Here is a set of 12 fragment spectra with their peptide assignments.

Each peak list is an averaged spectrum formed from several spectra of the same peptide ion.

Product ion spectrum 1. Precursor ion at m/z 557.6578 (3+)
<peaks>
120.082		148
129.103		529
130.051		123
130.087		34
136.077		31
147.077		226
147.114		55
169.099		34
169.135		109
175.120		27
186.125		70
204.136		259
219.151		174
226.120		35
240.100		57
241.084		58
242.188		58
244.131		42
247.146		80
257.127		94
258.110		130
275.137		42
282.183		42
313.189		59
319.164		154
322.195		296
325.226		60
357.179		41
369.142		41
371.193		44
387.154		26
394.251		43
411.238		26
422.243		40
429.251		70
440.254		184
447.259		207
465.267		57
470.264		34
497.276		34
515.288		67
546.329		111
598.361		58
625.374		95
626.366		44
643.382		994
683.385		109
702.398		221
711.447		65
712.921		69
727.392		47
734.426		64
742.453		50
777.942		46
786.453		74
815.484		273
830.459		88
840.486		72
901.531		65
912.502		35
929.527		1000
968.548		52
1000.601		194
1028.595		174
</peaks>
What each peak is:
- immonium F, 120.082
- y1-H2O, 129.103
- y1-NH3, 130.087
- y1, 147.114
- y2-H2O, 186.125
- y2, 204.136
- a2, 219.151
- internal KD, 244.131
- b2, 247.146
- y6-H2O(2+), 313.189
- y3, 319.164
- y6(2+), 322.195
- internal PVK, 325.226
- y4-H2O, 429.251
- internal PVKD, 440.254
- y4, 447.259
- b8(2+), 465.267
- internal PVKDG, 497.276
- y5, 546.329
- y6-H2O, 625.374
- y6-H2O M+1, 626.366
- y6, 643.382
- b6, 702.398
- y13(2+), 712.921
- b13(2+), 734.426
- y7, 742.453
- y14-NH3(2+), 777.942
- y14(2+), 786.453
- b7, 815.484
- a8, 901.531
- b8-NH3, 912.502
- b8, 929.527
- a9, 1000.601
- b9, 1028.595
Suggested sequence: VFIRADLNVPVKDGK
Conf.: near certain
Competing matches: none found
PTMs: none; Elemental formula: C76H127N21O21; Calculated monoisotopic mass: 1669.9515 Da

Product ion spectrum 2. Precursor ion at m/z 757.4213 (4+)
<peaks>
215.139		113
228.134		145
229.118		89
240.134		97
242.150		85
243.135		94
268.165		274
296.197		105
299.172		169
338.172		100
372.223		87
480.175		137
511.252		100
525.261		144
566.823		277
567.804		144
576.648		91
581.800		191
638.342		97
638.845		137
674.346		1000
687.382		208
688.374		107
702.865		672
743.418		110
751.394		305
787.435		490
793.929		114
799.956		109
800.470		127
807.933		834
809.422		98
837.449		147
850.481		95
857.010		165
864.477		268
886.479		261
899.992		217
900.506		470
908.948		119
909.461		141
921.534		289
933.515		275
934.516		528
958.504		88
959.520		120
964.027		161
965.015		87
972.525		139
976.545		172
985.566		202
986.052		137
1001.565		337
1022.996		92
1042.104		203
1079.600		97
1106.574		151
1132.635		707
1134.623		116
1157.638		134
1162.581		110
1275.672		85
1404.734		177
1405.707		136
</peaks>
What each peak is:
- internal TL, 215.139
- internal AGV, 228.134
- internal DL, 229.118
- internal LE, 243.135
- internal AAGV, 299.172
- b9(2+), 525.261
- b15(3+), 576.648
- b10(2+), 581.800
- b11(2+), 638.342
- b11(2+) M+1, 638.845
- y7, 674.346
- b12(2+), 702.865
- b13(2+), 751.394
- y8, 787.435
- b14(2+), 807.933
- b15(2+), 864.477
- b16(2+), 899.992
- y9, 900.506
- b18(2+), 964.027
- y28(3+), 976.545
- y10, 1001.565
- y12, 1157.638
- b10, 1162.581
- b11, 1275.672
- b12, 1404.734
Suggested sequence: VDLRQHNDAILEPLIAAGVTLLPNTSGAK
Conf.: near certain
Competing matches: none found
PTMs: none; Elemental formula: C133H224N38O42; Calculated monoisotopic mass: 3025.6560 Da

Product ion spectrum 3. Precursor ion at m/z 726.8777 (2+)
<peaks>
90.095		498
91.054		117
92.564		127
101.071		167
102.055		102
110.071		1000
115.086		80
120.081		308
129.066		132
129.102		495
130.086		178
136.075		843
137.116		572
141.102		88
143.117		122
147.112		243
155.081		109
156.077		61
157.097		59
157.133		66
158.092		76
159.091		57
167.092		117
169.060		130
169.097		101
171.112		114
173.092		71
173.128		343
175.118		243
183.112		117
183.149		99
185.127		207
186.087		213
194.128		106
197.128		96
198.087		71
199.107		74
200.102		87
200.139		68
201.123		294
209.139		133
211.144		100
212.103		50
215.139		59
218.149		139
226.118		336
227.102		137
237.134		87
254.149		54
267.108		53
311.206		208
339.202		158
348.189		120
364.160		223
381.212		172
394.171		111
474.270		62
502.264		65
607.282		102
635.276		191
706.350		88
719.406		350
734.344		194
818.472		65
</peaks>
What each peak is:
- immonium E, 102.055
- immonium H, 110.071
- a2, 129.102
- y1-NH3, 130.086
- immonium Y, 136.075
- y1, 147.112
- b2, 157.097
- y2-H2O, 200.139
- y2-NH3, 201.123
- y2, 218.149
- internal PAG, 226.118
- internal PAGI, 339.202
- internal IYA, 348.189
- internal PEH, 364.160
- y3, 381.212
- internal PAGIY, 502.264
- a6, 607.282
- b6, 635.276
- a7, 706.350
- y7, 719.406
- b7, 734.344
- y8, 818.472
Suggested sequence: VGDPEHVPAGIYAK
Conf.: very likely
Competing matches: none found
PTMs: none; Elemental formula: C66H101N17O20; Calculated monoisotopic mass: 1451.7409 Da

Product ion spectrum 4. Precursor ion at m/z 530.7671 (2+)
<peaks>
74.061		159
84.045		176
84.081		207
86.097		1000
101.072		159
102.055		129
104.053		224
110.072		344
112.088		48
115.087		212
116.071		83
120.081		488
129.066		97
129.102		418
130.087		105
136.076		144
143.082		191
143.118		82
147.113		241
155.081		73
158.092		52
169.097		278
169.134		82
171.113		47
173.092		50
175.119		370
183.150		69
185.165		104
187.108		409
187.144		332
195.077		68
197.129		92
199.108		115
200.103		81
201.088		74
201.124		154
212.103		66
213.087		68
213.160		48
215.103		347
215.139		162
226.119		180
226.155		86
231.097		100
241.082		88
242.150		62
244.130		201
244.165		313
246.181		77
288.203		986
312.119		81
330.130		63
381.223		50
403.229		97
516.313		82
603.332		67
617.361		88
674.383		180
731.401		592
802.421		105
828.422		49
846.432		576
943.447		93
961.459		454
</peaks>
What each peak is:
- immonium T, 74.061
- immonium L/I, 86.097
- immonium R-NH3, 112.088
- y1-NH3, 158.092
- y1, 175.119
- a2, 187.108
- internal TL-CO, 187.144
- internal TL-H2O, 197.129
- b2, 215.103
- internal TL, 215.139
- y2, 288.203
- b3-H2O, 312.119
- b3, 330.130
- y3, 403.229
- y4, 516.313
- y5, 617.361
- y6, 674.383
- y7, 731.401
- y8-H2O, 828.422
- y8, 846.432
- y9-H2O, 943.447
- y9, 961.459
Suggested sequence: VDDGGTLDIR
Conf.: near certain
Competing matches: none found
PTMs: none; Elemental formula: C43H73N13O18; Calculated monoisotopic mass: 1059.5197 Da

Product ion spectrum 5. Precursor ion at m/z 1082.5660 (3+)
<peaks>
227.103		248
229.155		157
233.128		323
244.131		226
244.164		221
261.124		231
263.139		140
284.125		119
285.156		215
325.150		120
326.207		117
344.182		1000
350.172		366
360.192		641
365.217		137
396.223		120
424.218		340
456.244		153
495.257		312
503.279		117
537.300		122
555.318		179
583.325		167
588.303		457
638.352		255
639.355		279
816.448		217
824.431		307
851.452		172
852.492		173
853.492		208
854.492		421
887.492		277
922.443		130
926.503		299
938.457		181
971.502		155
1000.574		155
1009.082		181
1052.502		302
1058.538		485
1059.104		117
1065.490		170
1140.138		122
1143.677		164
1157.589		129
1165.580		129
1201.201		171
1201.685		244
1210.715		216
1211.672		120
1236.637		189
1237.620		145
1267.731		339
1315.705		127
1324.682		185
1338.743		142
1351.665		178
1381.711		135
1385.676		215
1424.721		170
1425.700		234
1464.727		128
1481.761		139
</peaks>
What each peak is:
- b3, 285.156
- b7-NH3, 638.352
- y8, 938.457
- y9, 1052.502
- y10, 1165.580
- y11, 1236.637
- y11 M+1, 1237.620
- y24-H2O(2+), 1315.705
- y24(2+), 1324.682
- y12, 1351.665
- y26(2+), 1424.721
- y13, 1464.727
Suggested sequence: VNALSIGLDALREQGMLLDAINGSEYDVLR
Conf.: very likely
Competing matches: none found
PTMs: none; Elemental formula: C140H233N39O47S; Calculated monoisotopic mass: 3244.6762 Da

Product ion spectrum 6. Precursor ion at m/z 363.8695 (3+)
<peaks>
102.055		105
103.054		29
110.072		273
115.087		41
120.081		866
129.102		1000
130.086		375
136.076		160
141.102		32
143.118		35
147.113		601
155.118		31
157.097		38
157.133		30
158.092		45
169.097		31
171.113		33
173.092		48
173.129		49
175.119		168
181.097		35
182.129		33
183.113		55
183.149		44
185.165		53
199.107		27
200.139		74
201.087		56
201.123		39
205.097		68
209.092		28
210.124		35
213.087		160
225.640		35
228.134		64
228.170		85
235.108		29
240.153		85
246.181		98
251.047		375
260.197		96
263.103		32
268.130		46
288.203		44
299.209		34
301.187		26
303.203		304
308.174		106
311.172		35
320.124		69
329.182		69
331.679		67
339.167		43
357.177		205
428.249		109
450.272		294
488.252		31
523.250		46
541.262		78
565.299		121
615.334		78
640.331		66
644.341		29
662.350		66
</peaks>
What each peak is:
- immonium E, 102.055
- immonium F, 120.081
- y1-H2O, 129.102
- y1-NH3, 130.086
- b3-H2O(2+), 141.102
- y1, 147.113
- internal GV, 157.097
- internal AE-CO, 173.092
- internal KA, 200.139
- internal AE, 201.087
- internal FG, 205.097
- internal PD, 213.087
- y4(2+), 225.640
- b2, 228.170
- internal DF-CO, 235.108
- y2, 246.181
- internal DF, 263.103
- b3, 299.209
- y3, 303.203
- internal KAE-H2O, 311.172
- internal DFG, 320.124
- internal KAE, 329.182
- y6(2+), 331.679
- b4, 428.249
- y4, 450.272
- y5, 565.299
- b6, 640.331
- y6-H2O, 644.341
- y6, 662.350
Suggested sequence: VKAEPDFGVK
Conf.: near certain
Competing matches: none found
PTMs: none; Elemental formula: C50H80N12O15; Calculated monoisotopic mass: 1088.5866 Da

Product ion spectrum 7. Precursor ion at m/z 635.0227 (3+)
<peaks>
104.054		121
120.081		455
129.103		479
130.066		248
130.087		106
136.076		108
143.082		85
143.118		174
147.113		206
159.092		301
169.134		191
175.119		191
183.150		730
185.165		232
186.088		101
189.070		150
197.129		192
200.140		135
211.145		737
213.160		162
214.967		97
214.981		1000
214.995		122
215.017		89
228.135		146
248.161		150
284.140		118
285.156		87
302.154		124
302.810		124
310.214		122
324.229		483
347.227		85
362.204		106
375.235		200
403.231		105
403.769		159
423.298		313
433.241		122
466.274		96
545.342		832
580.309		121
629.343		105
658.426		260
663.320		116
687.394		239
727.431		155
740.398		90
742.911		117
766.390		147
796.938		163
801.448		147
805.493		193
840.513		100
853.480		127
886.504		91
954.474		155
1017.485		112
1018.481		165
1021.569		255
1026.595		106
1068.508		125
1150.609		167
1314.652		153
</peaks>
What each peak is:
- immonium F, 120.081
- a2, 169.134
- y1, 175.119
- b2, 197.129
- b3, 310.214
- internal PLL, 324.229
- y3, 375.235
- b4, 423.298
- b8-NH3(2+), 433.241
- y5, 545.342
- precursor-NH3(3+), 629.343
- y6, 658.426
- y7, 805.493
- y9, 1021.569
- y10, 1150.609
Suggested sequence: VPLLSN(deam)KESEFLGILSR
Conf.: near certain
Competing matches: none found
PTMs: deamidation on N6; Elemental formula: C86H143N21O27; Calculated monoisotopic mass: 1902.0462 Da

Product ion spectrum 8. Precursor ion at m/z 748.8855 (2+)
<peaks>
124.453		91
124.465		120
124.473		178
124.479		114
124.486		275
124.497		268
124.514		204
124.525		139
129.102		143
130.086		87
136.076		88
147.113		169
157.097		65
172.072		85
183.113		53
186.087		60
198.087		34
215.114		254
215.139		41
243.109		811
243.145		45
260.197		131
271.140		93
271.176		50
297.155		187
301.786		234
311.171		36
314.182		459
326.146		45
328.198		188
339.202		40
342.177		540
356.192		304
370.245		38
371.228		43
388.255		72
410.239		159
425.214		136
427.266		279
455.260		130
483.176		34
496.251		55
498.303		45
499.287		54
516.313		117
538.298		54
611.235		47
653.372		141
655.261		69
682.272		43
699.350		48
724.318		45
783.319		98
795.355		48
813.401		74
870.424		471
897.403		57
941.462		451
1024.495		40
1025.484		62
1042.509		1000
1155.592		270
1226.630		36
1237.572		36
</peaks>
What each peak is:
- a2, 129.102
- y1-NH3, 130.086
- y1, 147.113
- b2, 157.097
- internal GGG, 172.072
- internal GGA, 186.087
- internal IT, 215.139
- internal GGGA, 243.109
- a4, 243.145
- y2, 260.197
- b4, 271.140
- a5, 314.182
- b5, 342.177
- y3-H2O, 370.245
- y3-NH3, 371.228
- y3, 388.255
- a6, 427.266
- b6, 455.260
- internal GC(cam)HQ, 483.176
- y4-H2O, 498.303
- y4-NH3, 499.287
- y4, 516.313
- b7-H2O, 538.298
- y5, 653.372
- y14(2+), 699.350
- y6, 813.401
- y7, 870.424
- y8, 941.462
- y9-H2O, 1024.495
- y9-NH3, 1025.484
- y9, 1042.509
- y10, 1155.592
- y11, 1226.630
- b13, 1237.572
Suggested sequence: VGGGAITAGC(cam)HQQLK
Conf.: near certain
Competing matches: none found
PTMs: carbamidomethylation on C10; Elemental formula: C62H105N21O20S; Calculated monoisotopic mass: 1495.7565 Da

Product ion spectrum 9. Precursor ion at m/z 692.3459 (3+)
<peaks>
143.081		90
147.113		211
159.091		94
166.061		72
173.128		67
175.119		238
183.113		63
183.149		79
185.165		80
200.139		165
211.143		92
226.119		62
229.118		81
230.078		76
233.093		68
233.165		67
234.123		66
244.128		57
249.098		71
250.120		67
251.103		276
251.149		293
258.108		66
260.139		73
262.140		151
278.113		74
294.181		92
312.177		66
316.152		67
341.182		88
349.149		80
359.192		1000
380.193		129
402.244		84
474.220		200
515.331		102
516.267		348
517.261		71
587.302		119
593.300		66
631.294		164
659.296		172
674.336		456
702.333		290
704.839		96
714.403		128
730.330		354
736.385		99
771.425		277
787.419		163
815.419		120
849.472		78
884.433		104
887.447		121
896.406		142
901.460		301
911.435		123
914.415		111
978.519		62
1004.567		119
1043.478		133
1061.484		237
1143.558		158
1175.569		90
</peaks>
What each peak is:
- internal AA, 143.081
- y1, 147.113
- immonium W, 159.091
- internal ID, 229.118
- y2-H2O, 244.128
- a2, 260.139
- y2, 262.140
- internal SID, 316.152
- y3-H2O, 341.182
- y3, 359.192
- y4, 474.220
- y5, 587.302
- a5, 631.294
- b5, 659.296
- y6, 674.336
- a6, 702.333
- b6, 730.330
- y7, 787.419
- y8-NH3, 884.433
- b8-H2O, 896.406
- y8, 901.460
- b8, 914.415
- b9-H2O, 1043.478
- b9, 1061.484
Suggested sequence: TWYHAAPSFINLSIDPDK
Conf.: near certain
Competing matches: none found
PTMs: none; Elemental formula: C97H139N23O28; Calculated monoisotopic mass: 2074.0160 Da

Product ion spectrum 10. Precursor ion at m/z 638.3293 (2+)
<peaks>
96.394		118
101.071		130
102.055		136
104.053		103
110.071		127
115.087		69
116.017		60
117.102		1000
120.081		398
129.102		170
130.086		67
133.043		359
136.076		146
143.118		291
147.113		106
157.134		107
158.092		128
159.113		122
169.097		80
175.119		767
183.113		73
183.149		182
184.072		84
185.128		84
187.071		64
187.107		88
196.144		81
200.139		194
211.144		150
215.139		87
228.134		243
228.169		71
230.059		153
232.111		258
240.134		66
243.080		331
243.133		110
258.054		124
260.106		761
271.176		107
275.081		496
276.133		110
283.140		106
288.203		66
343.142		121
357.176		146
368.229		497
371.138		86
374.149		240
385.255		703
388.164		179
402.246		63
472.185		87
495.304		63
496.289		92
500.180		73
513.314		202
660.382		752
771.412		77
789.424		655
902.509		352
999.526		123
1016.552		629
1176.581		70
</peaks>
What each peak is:
- immonium Q, 101.071
- immonium E, 102.055
- immonium F, 120.081
- immonium C(cam), 133.043
- y1-NH3, 158.092
- y1, 175.119
- internal PL-CO, 183.149
- internal NL-CO, 200.139
- internal PL, 211.144
- internal LE-CO, 215.139
- internal NL, 228.134
- a2, 232.111
- internal LE, 243.133
- b2, 260.106
- y2-NH3, 271.176
- internal C(cam)N, 275.081
- internal FQ, 276.133
- y2, 288.203
- internal NLE, 357.176
- y3-NH3, 368.229
- b3, 374.149
- y3, 385.255
- internal C(cam)NL, 388.164
- y4-H2O, 495.304
- y4-NH3, 496.289
- y4, 513.314
- y5, 660.382
- y6-H2O, 771.412
- y6, 789.424
- y7, 902.509
- y8-NH3, 999.526
- y8, 1016.552
- y9, 1176.581
Suggested sequence: VC(cam)NLEFQPLR
Conf.: near certain
Competing matches: none found
PTMs: carbamidomethylation on C2; Elemental formula: C56H90N16O16S; Calculated monoisotopic mass: 1274.6441 Da

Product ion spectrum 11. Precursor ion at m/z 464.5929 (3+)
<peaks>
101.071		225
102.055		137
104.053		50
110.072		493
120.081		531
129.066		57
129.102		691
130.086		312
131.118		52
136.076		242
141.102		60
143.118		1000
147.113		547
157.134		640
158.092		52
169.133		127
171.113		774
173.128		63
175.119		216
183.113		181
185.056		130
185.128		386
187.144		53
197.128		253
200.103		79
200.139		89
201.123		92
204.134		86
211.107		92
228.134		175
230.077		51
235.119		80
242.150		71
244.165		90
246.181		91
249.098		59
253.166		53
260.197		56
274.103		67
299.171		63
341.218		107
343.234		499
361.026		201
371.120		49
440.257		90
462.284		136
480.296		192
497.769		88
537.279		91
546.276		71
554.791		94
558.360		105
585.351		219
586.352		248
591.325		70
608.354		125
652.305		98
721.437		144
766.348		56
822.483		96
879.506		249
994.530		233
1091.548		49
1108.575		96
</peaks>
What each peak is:
- immonium Q, 101.071
- immonium H, 110.072
- y1-H2O, 129.102
- y1-NH3, 130.086
- a2, 143.118
- y1, 147.113
- internal AL-CO, 157.134
- internal PV-CO, 169.133
- b2, 171.113
- internal AL, 185.128
- internal PV, 197.128
- internal LN-CO, 200.139
- internal LN, 228.134
- internal NN(deam), 230.077
- internal HP, 235.119
- internal LQ, 242.150
- y2, 246.181
- internal N(deam)GT, 274.103
- internal ALN, 299.171
- y3, 343.234
- y8(2+), 440.257
- y4-H2O, 462.284
- y4, 480.296
- y9(2+), 497.769
- y10-NH3(2+), 546.276
- y10(2+), 554.791
- y5-NH3, 591.325
- y5, 608.354
- y6, 721.437
- y7, 822.483
- y8, 879.506
- y9, 994.530
- y10-NH3, 1091.548
- y10, 1108.575
Suggested sequence: VALNN(deam)GTLQHPVK
Conf.: near certain
Competing matches: none found
PTMs: deamidation on N5; Elemental formula: C61H102N18O19; Calculated monoisotopic mass: 1390.7569 Da

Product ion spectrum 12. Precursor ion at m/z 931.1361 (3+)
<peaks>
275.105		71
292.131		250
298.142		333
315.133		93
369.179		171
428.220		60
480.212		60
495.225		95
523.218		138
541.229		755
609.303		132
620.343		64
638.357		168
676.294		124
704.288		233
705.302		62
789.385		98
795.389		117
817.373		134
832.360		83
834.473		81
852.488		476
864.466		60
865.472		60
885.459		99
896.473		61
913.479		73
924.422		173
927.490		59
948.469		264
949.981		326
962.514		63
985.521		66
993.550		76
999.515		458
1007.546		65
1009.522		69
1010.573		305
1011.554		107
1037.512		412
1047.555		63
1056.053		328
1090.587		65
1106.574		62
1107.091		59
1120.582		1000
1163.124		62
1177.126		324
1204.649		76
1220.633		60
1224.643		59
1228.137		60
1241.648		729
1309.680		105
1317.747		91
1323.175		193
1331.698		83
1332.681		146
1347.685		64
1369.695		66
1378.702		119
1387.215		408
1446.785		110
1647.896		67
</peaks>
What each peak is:
- y2-H2O, 292.131
- b6, 609.303
- b7, 795.389
- b17(2+), 885.459
- b8, 924.422
- b18(2+), 949.981
- b19(2+), 999.515
- a9, 1009.522
- b9, 1037.512
- b20(2+), 1056.053
- b21(2+), 1120.582
- b22(2+), 1177.126
- b23(2+), 1241.648
- b24(2+), 1323.175
- b13, 1347.685
Suggested sequence: VGDSIHWELPGGVATHLEVLELEYQ
Conf.: near certain
Competing matches: none found
PTMs: none; Elemental formula: C127H191N31O40; Calculated monoisotopic mass: 2790.3865 Da

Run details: Sample organism: Escherichia coli. The fragmentation method was HCD.